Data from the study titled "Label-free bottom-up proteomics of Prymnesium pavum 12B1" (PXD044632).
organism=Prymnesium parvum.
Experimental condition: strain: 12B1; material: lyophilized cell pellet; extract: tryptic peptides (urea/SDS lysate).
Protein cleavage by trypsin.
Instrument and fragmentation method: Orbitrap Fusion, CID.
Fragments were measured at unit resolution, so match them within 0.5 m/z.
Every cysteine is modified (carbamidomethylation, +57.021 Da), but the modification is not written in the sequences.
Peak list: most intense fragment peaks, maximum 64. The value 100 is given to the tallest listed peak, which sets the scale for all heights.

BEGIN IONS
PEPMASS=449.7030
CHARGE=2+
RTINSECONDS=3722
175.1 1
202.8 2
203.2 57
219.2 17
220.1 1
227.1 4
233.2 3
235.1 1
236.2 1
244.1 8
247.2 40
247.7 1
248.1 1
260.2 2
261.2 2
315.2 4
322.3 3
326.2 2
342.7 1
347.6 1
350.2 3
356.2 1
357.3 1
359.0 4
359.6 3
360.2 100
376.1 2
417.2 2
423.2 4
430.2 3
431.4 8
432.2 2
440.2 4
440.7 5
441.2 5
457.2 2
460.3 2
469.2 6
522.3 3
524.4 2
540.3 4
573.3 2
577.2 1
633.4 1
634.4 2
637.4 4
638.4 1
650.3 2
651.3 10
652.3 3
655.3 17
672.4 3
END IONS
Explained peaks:
- 322.3: y2 +FR
- 469.2: y3 +F
- 540.3: y4 +A
- 655.3: y5 +D
- 244.1: b2 +DQ
- 359.0: b3 +D
- 430.2: b4 +A
- 522.3: y4-H2O
- 637.4: y5-H2O
- 227.1: b2-NH3
- 440.7: precursor-H2O²⁺
Peptide call: DQDAFFR - 90%
Chemical formula: C40H55N11O13
Calculated mass: 897.3981 Da
Matched intensity: 17%
Bonds covered: 4 of 6
Protein's organism: Prymnesium parvum
Order not shown by the fragments: D1-Q2, F6-R7